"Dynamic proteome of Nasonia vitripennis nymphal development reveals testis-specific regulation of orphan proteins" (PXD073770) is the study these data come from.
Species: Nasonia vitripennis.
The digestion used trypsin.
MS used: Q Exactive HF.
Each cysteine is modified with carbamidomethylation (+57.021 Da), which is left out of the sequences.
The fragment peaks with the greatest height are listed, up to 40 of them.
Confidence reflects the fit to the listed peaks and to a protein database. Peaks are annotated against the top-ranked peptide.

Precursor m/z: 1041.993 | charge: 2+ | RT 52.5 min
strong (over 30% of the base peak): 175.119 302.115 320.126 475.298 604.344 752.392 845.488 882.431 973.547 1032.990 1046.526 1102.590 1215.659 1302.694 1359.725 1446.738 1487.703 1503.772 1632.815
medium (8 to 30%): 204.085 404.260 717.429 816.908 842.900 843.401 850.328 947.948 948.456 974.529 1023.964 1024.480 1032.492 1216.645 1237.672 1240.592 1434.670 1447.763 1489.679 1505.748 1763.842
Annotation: {"175.119": "y1", "404.260": "y3", "475.298": "y4", "604.344": "y5", "717.429": "y6", "845.488": "y7", "973.547": "y8", "1102.590": "y9", "1215.659": "y10", "1302.694": "y11", "1359.725": "y12", "1446.738": "y13", "1503.772": "y14", "752.392": "y14++", "1632.815": "y15", "816.908": "y15++", "1763.842": "y16", "882.431": "y16++", "947.948": "y17++", "320.126": "b3", "302.115": "b3-H2O", "1032.990": "precursor-H2O++", "948.456": "y17++ 13C"}
Interpretation: TSMMEGSGSLEQQLEATKR [near certain, 99%]
PTMs: none
Monoisotopic mass: 2081.9722 Da
Bond coverage: 16 of 18
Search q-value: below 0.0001
Order taken from the database: T1-S2, T17-K18